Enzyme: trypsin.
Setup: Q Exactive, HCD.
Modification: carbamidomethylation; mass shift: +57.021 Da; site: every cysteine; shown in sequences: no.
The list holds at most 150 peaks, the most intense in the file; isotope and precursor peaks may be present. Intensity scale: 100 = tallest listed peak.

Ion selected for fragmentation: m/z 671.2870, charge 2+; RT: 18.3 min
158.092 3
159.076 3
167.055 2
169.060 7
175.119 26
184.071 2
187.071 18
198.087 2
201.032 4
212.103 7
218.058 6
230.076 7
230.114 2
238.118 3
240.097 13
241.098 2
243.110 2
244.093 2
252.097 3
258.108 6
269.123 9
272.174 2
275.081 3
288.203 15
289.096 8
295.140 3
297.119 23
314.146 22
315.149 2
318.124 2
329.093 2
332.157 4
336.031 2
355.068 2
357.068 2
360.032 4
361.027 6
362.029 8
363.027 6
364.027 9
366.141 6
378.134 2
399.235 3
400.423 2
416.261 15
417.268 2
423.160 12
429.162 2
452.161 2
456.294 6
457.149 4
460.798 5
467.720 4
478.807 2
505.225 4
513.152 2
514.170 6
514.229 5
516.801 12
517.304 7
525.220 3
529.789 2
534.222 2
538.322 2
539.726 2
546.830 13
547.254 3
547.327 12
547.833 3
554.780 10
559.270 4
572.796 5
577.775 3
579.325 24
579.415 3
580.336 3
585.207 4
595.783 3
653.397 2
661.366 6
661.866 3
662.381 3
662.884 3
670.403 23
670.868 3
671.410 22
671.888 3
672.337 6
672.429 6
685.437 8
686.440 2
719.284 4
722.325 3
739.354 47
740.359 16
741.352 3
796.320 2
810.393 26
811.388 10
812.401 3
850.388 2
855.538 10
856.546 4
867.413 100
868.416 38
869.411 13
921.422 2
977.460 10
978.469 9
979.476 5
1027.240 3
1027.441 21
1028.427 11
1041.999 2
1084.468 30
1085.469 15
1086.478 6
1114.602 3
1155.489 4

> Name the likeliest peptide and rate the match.
1. EGAGCGACYQIR (very high, 99%)

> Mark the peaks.
867.413 y7 | 739.354 y5 | 868.416 y7 M+1 | 1084.468 y9 | 175.119 y1 | 810.393 y6 | 579.325 y4 | 297.119 b4-H2O | 1027.441 y8 | 187.071 b2 | 740.359 y5 M+1 | 1085.469 y9 M+1 | 288.203 y2 | 416.261 y3 | 240.097 b3-H2O | 289.096 int AGC | 169.060 b2-H2O | 514.170 b6-H2O | 218.058 int GC | 258.108 b3 | 1086.478 y9 M+2 | 514.229 y8(2+) | 585.207 b7-H2O | 457.149 b5-H2O | 722.325 y5-NH3 | 159.076 a2 | 275.081 int GCG | 158.092 y1-NH3 | 399.235 y3-NH3 | 452.161 int CYQ | 241.098 b3-H2O M+1 | 850.388 y7-NH3 | 417.268 y3 M+1 | 230.114 a3 | 534.222 y9-NH3(2+)

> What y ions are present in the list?
y1, y2, y3, y4, y5, y6, y7, y8 and y9.

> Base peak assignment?
The signal at m/z 867.413 corresponds to y7, namely the last 7 residues (GACYQIR), charge 1+.

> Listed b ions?
b2 and b3.

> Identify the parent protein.
Expansin-like A2 (LOC104219177, A0A1U7W0E6, Nicotiana sylvestris), residues 67 to 78.